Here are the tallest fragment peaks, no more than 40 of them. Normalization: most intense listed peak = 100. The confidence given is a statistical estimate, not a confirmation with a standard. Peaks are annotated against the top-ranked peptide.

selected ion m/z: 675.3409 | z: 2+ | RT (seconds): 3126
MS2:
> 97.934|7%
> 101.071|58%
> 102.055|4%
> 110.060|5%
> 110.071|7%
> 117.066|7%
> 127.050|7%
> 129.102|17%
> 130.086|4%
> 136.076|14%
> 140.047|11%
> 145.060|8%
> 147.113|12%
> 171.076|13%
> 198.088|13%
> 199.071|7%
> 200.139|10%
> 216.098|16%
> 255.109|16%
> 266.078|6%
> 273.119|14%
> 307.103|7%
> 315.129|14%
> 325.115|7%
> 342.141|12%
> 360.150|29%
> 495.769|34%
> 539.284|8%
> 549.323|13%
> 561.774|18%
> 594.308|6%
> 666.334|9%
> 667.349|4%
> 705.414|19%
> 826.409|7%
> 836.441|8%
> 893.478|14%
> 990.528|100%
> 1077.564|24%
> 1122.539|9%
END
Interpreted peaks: 147.113 = y1 +K, 549.323 = y5, 705.414 = y7 +GV, 893.478 = y9 +GM, 990.528 = y10 +P, 495.769 = y10²⁺, 1077.564 = y11 +S, 539.284 = y11²⁺, 145.060 = b2 +GS, 273.119 = b3 +Q, 360.150 = b4 +S, 129.102 = y1-H2O, 130.086 = y1-NH3, 594.308 = y12-H2O²⁺, 127.050 = b2-H2O, 255.109 = b3-H2O, 342.141 = b4-H2O, 117.066 = a2, 666.334 = parent-H2O²⁺, 198.088 = internal SQ-H2O, 216.098 = internal SQ, 101.071 = imm. Q
Suggested sequence: GSQSPGMGVTTTVK (99%)
Mods: none; Formula: C55H96N16O21S; Theoretical neutral mass: 1348.6657 Da; Mass error: +1.2 ppm; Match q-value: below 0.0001; Order taken from the database: G1-S2, G6-M7, G8-V9, T10-V13

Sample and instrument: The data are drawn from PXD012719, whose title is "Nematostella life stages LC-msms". Biological source: Nematostella vectensis. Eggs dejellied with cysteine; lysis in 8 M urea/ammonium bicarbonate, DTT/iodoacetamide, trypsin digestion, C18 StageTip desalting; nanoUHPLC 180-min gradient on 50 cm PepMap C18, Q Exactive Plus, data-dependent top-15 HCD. Proteolysis: trypsin. The fragments were produced by HCD.